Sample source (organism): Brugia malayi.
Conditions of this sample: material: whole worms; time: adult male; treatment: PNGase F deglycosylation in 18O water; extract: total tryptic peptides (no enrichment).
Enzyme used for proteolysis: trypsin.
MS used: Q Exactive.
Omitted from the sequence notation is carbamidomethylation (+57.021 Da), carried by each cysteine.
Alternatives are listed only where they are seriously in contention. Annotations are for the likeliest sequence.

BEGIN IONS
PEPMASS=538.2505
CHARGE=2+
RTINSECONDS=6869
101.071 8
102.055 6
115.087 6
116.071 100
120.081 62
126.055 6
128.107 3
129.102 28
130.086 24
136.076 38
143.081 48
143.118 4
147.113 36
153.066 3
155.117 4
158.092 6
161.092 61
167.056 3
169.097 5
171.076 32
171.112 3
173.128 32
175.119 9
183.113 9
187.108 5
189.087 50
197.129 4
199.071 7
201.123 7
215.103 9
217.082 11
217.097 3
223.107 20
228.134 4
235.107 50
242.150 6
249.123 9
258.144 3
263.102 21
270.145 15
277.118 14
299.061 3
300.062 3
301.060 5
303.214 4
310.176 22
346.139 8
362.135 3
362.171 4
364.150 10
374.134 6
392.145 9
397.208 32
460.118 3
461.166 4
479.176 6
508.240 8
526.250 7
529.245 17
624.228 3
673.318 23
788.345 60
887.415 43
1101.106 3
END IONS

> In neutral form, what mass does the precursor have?
1074.486 Da, i.e. (m/z − 1.00728) × 2.

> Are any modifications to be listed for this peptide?
No, none to report.

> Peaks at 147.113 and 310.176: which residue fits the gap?
Subtraction gives 163.063, which matches the residue mass of tyrosine (Y) (163.063).

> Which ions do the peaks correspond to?
147.113: y1; 310.176: y2; 397.208: y3; 526.250: y4; 673.318: y5; 788.345: y6; 887.415: y7; 189.087: b2; 129.102: y1-18; 130.086: y1-17; 508.240: y4-18; 171.076: b2-18; 270.145: b3-18; 161.092: a2; 529.245: p-18(2+); 173.128: int. TV-28; 183.113: int. TV-18; 187.108: int. VD-28; 199.071: int. ES-18; 201.123: int. TV; 215.103: int. VD; 217.082: int. ES; 235.107: int. DF-28; 249.123: int. FE-28; 263.102: int. DF; 277.118: int. FE; 346.139: int. FES-18; 362.171: int. VDF; 364.150: int. FES; 374.134: int. DFE-18; 392.145: int. DFE; 479.176: int. DFES; 102.055: E immonium; 120.081: F immonium; 136.076: Y immonium

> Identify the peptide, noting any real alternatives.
{"STVDFESYK": 0.99}

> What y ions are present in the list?
y1, y2, y3, y4, y5, y6 and y7.

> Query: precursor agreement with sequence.
Calc. m/z 538.2508, error -0.5 ppm.